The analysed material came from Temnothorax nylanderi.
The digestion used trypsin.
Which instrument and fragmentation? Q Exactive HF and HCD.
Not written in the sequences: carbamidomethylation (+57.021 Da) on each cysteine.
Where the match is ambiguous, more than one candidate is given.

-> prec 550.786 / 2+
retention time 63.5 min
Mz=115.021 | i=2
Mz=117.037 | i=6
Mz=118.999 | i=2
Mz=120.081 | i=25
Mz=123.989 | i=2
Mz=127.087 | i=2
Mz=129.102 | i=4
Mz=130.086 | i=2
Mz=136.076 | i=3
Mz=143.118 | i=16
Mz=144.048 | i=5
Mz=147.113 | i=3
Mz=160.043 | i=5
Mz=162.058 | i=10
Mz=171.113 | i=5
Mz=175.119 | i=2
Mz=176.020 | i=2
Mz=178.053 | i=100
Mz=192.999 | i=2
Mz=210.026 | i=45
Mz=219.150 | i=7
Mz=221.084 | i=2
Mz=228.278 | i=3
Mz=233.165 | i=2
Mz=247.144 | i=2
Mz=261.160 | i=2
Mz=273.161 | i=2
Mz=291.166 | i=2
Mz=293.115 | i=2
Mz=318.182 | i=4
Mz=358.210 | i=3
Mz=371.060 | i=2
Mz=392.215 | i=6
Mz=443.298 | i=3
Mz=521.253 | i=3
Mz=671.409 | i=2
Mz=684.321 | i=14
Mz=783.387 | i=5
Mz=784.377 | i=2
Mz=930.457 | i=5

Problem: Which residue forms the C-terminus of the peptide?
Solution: Lysine, K.

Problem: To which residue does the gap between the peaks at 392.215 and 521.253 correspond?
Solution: Measured gap 129.038 versus residue mass 129.043: a match to glutamate (E).

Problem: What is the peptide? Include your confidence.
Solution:
- GIFVYETGSK 99%

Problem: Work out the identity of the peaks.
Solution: immonium F 120.081, a2 143.118, y6 684.321, y4 392.215, y7 783.387, y8 930.457, b2 171.113, y1-H2O 129.102, b3 318.182, y1 147.113, y5 521.253, immonium Y 136.076, y3 291.166, y1-NH3 130.086

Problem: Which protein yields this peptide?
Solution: Trifunctional enzyme subunit alpha, mitochondrial (LOC112463390, A0A6J1QY51, Temnothorax curvispinosus), residues 637 to 646 (not unique: other genes encoding it, 1).